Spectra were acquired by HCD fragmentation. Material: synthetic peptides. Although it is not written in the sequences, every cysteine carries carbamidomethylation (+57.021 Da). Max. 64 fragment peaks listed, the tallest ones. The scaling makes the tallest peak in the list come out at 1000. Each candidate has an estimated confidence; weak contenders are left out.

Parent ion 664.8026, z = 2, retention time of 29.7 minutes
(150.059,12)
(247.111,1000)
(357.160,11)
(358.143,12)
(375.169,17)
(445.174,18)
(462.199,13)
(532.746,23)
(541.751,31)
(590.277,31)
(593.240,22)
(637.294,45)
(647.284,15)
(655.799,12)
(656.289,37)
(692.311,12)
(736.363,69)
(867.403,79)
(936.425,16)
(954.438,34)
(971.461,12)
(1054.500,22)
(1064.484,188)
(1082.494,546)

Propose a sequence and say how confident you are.
VEDHGVVMSQPM - 99%

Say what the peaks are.
y1: 150.06
y2: 247.11
y3-H2O: 357.16
y3-NH3: 358.14
y3: 375.17
y4-NH3: 445.17
y4: 462.20
b10-H2O++: 532.75
b10++: 541.75
b11++: 590.28
y5: 593.24
b6: 637.29
p-H2O++: 655.80
p-NH3++: 656.29
y6: 692.31
b7: 736.36
b8: 867.40
b9-H2O: 936.43
b9: 954.44
a10: 1054.50
b10-H2O: 1064.48
b10: 1082.49

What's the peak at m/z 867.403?
Peak at m/z 867.403, assigned b8: the first 8 residues (VEDHGVVM), charge 1+.